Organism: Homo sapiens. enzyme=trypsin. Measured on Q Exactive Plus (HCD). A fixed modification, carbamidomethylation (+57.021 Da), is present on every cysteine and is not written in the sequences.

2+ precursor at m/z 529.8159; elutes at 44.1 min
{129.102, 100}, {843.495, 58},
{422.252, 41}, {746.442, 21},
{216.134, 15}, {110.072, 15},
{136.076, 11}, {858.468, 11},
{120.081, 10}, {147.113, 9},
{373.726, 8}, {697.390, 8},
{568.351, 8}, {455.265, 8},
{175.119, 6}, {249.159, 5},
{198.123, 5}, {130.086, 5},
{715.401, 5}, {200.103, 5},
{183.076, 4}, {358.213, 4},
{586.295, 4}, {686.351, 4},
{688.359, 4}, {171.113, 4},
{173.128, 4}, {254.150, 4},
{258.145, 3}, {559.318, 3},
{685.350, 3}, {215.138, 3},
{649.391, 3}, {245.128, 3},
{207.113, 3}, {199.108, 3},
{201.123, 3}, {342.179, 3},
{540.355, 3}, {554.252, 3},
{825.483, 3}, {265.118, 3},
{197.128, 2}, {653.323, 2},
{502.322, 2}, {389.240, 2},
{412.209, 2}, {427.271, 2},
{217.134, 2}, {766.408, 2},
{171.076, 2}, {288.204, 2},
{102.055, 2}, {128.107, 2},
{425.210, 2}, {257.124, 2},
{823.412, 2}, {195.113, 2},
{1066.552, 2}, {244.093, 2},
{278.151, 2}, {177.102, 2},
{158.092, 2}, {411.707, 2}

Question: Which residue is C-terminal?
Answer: K (lysine).

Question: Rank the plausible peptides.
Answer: SKPPFLLEK
Reliability: very strong
Competing matches: nothing close

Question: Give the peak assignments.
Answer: 147.113 y1; 389.240 y3; 502.322 y4; 649.391 y5; 746.442 y6; 373.726 y6(2+); 843.495 y7; 422.252 y7(2+); 216.134 b2; 129.102 y1-H2O; 130.086 y1-NH3; 258.145 y2-H2O; 825.483 y7-H2O; 198.123 b2-H2O; 199.108 b2-NH3; 195.113 int. PP; 217.134 int. PF-CO; 245.128 int. PF; 342.179 int. PPF; 358.213 int. PFL; 455.265 int. PPFL; 568.351 int. PPFLL; 697.390 int. PPFLLE; 102.055 immonium E; 120.081 immonium F

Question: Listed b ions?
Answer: b2.